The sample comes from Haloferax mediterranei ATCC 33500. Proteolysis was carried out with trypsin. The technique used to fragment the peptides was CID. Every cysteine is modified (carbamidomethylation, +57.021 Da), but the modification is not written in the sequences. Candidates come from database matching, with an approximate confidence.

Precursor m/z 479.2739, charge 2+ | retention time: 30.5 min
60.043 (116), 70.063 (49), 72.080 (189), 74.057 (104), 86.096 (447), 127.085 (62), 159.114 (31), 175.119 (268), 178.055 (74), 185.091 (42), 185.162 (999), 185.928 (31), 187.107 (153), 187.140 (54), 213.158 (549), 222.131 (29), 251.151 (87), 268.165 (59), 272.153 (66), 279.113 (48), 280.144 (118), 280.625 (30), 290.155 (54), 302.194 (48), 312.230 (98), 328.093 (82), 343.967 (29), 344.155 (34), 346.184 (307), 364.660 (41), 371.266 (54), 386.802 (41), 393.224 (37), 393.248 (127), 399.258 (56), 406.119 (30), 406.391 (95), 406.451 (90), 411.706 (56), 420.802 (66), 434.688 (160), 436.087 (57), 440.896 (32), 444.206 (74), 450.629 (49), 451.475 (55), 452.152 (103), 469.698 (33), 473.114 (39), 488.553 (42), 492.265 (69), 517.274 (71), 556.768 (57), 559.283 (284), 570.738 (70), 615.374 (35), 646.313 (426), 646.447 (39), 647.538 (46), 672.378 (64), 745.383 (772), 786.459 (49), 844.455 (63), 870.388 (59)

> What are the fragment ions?
* 185.162 = a2+
* 745.383 = y7+
* 213.158 = b2+
* 86.096 = imm(L/I)
* 646.313 = y6+
* 559.283 = y5+
* 175.119 = y1+
* 72.080 = imm(V)
* 187.107 = int. VS
* 280.144 = y5++
* 312.230 = b3+
* 844.455 = y8+
* 399.258 = b4+
* 371.266 = a4+
* 70.063 = imm(P)
* 185.091 = int. SP
* 344.155 = y3-NH3+
* 159.114 = int. VS-CO

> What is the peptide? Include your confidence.
LVVSPTADR 0.99

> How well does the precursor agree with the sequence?
The computed m/z is 479.2718; the error is therefore +4.3 ppm.